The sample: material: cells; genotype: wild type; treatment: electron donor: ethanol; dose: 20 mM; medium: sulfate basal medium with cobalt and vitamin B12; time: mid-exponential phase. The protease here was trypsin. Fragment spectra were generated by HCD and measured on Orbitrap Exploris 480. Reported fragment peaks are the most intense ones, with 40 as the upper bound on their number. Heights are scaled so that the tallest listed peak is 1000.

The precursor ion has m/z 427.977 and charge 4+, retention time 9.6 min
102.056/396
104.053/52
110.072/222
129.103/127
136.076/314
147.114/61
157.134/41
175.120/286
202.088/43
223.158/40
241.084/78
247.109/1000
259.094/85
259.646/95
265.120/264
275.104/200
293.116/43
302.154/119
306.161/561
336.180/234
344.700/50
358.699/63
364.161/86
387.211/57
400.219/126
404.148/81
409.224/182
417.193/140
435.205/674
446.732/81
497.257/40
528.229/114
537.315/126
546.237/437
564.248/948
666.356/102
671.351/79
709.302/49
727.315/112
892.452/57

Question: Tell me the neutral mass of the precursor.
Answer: It comes to 1707.879 Da, via (m/z − 1.00728) × 4.

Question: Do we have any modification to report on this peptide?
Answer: No, nothing to report.

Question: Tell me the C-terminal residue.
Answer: Lysine, written K.

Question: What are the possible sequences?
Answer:
1. HLASHGLTPEEYRAK: 0.99

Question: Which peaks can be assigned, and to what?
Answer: 102.06 is Imm-E, 110.07 is Imm-H, 129.10 is y1-H2O, 136.08 is Imm-Y, 147.11 is y1, 223.16 is a2, 302.15 is b6 2+, 358.70 is b7 2+, 400.22 is b8-H2O 2+, 409.22 is b4, 446.73 is y7 2+, 497.26 is y8 2+, 537.32 is y4, 666.36 is y5, 892.45 is y7

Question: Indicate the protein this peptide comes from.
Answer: Transcriptional regulator (C3Y92_04725, A0A4P6HHI4, Solidesulfovibrio carbinolicus), residues 84 to 98.

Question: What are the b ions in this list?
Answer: b4, b6 and b7.